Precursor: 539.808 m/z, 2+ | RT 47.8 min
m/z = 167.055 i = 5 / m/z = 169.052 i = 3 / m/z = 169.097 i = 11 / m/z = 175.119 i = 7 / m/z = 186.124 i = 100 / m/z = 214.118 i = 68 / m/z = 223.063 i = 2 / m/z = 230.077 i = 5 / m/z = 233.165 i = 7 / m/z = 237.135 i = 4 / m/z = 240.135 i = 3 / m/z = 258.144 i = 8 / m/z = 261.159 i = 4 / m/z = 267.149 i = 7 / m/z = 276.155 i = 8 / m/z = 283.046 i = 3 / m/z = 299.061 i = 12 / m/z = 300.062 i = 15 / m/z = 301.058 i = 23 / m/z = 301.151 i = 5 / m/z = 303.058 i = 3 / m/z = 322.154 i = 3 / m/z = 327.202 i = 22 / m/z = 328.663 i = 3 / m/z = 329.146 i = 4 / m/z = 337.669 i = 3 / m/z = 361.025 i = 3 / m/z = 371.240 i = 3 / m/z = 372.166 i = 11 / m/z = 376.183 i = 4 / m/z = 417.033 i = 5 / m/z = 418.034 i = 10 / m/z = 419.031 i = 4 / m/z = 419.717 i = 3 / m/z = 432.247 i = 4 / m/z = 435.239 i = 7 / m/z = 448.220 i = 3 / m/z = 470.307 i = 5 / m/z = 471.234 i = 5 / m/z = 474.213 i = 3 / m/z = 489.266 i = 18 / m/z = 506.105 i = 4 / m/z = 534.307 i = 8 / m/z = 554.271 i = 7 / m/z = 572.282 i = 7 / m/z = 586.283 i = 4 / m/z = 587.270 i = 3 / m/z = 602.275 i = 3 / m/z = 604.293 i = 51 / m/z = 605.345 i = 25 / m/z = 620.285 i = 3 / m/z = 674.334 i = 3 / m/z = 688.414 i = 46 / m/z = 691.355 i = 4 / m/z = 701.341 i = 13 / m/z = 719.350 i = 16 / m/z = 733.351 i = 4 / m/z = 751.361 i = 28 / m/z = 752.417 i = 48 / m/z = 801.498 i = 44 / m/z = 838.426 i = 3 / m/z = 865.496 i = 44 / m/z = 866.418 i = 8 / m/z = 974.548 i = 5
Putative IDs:
1. NVIFAVIM[+15.9949]R | almost certain
Mods: oxidation on M8 | Backbone bonds with an ion: 7 of 8 | Order not fixed by the main ion series: N1-V2
Peak assignments: y1 = 175.119, a2 = 186.124, b2 = 214.118, int(IF-CO) = 233.165, int(IF) = 261.159, y2 = 322.154, b3 = 327.202, y3-CH4SO = 371.240, y3 = 435.239, y4-CH4SO = 470.307, y4 = 534.307, y5 = 605.345, y6-CH4SO = 688.414, y6 = 752.417, y7-CH4SO = 801.498, y7 = 865.496

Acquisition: Sample conditions: organism: Botrytis cinerea; strain: B05.10; material: mycelium; genotype: wild type; medium: YEPD; extract: anti-lactyllysine enriched tryptic peptides. Protease for the digest: trypsin. Note that the data were acquired on Q Exactive HF with HCD fragmentation.